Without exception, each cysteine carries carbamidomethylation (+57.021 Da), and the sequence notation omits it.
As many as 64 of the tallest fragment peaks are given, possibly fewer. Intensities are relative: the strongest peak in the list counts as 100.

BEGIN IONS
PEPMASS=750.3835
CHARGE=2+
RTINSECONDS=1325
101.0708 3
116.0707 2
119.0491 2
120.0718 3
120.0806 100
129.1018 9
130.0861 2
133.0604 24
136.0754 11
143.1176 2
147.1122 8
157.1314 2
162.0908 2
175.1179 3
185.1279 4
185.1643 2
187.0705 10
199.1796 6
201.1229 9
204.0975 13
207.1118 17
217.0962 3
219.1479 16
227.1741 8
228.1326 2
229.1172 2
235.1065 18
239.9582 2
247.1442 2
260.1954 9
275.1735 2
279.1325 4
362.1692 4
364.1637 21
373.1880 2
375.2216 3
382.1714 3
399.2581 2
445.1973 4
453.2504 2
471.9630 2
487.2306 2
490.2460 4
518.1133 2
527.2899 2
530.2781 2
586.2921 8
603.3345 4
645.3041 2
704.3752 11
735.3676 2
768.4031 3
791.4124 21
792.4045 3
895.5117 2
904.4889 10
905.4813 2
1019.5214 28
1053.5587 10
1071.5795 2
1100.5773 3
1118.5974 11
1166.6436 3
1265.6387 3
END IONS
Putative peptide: FSFVDLSTLDDLK (0.99)
Modified residues: none; Precursor mass error: -2.1 ppm; Matched intensity: 66%; Backbone bonds with an ion: 11 of 12; Protein: Cystathionine gamma-lyase (cysA, Q55DV9); Residues: 123-135; Precursor neutral mass: 1498.752 Da
Annotation: 147.1122 = y1; 260.1954 = y2; 375.2216 = y3; 490.2460 = y4; 603.3345 = y5; 704.3752 = y6; 791.4124 = y7; 904.4889 = y8; 1019.5214 = y9; 1118.5974 = y10; 1265.6387 = y11; 235.1065 = b2; 382.1714 = b3; 129.1018 = y1-H2O; 130.0861 = y1-NH3; 1100.5773 = y10-H2O; 217.0962 = b2-H2O; 364.1637 = b3-H2O; 207.1118 = a2; 201.1229 = internal LS; 219.1479 = internal FV-CO; 229.1172 = internal DL; 247.1442 = internal FV; 362.1692 = internal FVD; 120.0806 = imm(F)

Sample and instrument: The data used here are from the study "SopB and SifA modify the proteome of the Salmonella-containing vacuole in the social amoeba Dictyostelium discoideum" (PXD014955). The study covers Dictyostelium discoideum and Salmonella enterica subsp. enterica serovar Typhimurium str. 14028S. Recorded for this sample: fraction: gel slice 6. Digestion enzyme: trypsin. Run on Q Exactive, fragmented with HCD.